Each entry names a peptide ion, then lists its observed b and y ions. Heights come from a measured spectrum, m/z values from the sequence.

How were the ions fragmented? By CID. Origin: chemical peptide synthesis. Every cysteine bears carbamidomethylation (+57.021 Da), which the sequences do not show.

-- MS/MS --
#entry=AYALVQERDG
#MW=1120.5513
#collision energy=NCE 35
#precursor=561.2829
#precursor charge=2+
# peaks
191.066 (667) y2
235.108 (1333) b2
306.145 (2534) b3
347.167 (1200) y3
352.172 (267) y6++
408.714 (267) y7++
419.229 (2267) b4
444.233 (1866) y8++
466.253 (2000) b8++
476.210 (2800) y4
518.297 (3733) b5
523.767 (10000) b9++
525.764 (1067) y9++
604.269 (5864) y5
646.356 (1200) b6
703.337 (4934) y6
775.398 (1200) b7
816.421 (2932) y7
887.458 (2666) y8
931.500 (1600) b8

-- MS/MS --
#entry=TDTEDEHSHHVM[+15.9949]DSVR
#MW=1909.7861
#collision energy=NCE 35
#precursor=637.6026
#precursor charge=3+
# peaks
217.082 (820) b2
318.130 (328) b3
361.219 (2460) y3
430.208 (2132) y7++
447.172 (328) b4
476.246 (492) y4
498.738 (984) y8++
526.699 (328) b9++
542.254 (2296) y9++
562.199 (492) b5
595.229 (1803) b10++
610.783 (7050) y10++
623.282 (2788) y5
644.763 (328) b11++
675.304 (2296) y11++
691.242 (328) b6
718.281 (328) b12++
722.350 (1476) y6
732.818 (5084) y12++
775.794 (1968) b13++
797.339 (3114) y13++
828.301 (820) b7
847.863 (10000) y14++
859.409 (820) y7
868.844 (328) b15++
905.376 (1312) y15++
915.333 (328) b8
996.468 (328) y8
1052.392 (656) b9
1083.500 (328) y9

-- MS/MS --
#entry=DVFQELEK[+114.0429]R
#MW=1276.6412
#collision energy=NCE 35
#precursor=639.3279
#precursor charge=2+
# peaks
215.103 (800) b2
330.195 (400) y4++
362.171 (2000) b3
394.717 (400) y5++
417.257 (4199) y2
458.746 (600) y6++
490.230 (1600) b4
532.280 (5298) y7++
546.299 (5298) y3
552.272 (600) b8++
581.814 (10000) y8++
619.272 (3401) b5
659.383 (5298) y4
732.356 (1400) b6
788.426 (7598) y5
861.399 (1200) b7
916.485 (3999) y6
1063.553 (900) y7
1103.537 (1400) b8

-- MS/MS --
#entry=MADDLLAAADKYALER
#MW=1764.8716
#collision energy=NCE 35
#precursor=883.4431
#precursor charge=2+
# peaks
304.162 (200) y2
318.112 (300) b3
417.246 (300) y3
433.139 (700) b4
483.256 (300) y8++
488.283 (800) y4
518.775 (300) y9++
546.223 (800) b5
554.293 (500) y10++
558.274 (300) b11++
610.835 (500) y11++
651.346 (2500) y5
659.307 (800) b6
667.377 (2200) y12++
675.324 (100) b13++
724.891 (2300) y13++
730.344 (900) b7
731.866 (600) b14++
779.441 (4800) y6
782.404 (1700) y14++
796.387 (400) b15++
801.381 (1000) b8
817.923 (500) y15++
872.418 (500) b9
894.468 (2600) y7
965.505 (5601) y8
987.445 (700) b10
1036.542 (7900) y9
1107.579 (10000) y10
1115.540 (200) b11
1220.663 (4099) y11
1278.604 (500) b12
1333.747 (600) y12
1349.641 (300) b13
1448.774 (200) y13
1462.725 (200) b14
1563.801 (200) y14
1591.767 (400) b15

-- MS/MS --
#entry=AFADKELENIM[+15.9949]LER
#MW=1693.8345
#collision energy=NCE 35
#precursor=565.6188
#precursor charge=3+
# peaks
175.119 (200) y1
219.113 (1000) b2
282.644 (100) y4++
290.150 (200) b3
304.162 (500) y2
339.186 (400) y5++
396.208 (700) y6++
417.246 (1000) y3
452.724 (400) b8++
460.729 (400) y7++
509.746 (600) b9++
639.805 (700) b11++
662.314 (200) b6
677.365 (500) y5
696.347 (200) b12++
703.353 (1100) y11++
738.872 (10000) y12++
760.869 (400) b13++
775.398 (400) b7
791.408 (700) y6
812.406 (200) y13++
904.441 (500) b8
1018.484 (500) b9
1131.568 (100) b10

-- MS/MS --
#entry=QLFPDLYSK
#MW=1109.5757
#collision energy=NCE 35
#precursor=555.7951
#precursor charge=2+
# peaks
234.145 (323) y2
242.150 (645) b2
361.690 (3225) y6++
389.218 (968) b3
397.208 (968) y3
435.224 (2258) y7++
510.292 (645) y4
625.319 (645) y5
722.372 (10000) y6
869.440 (2903) y7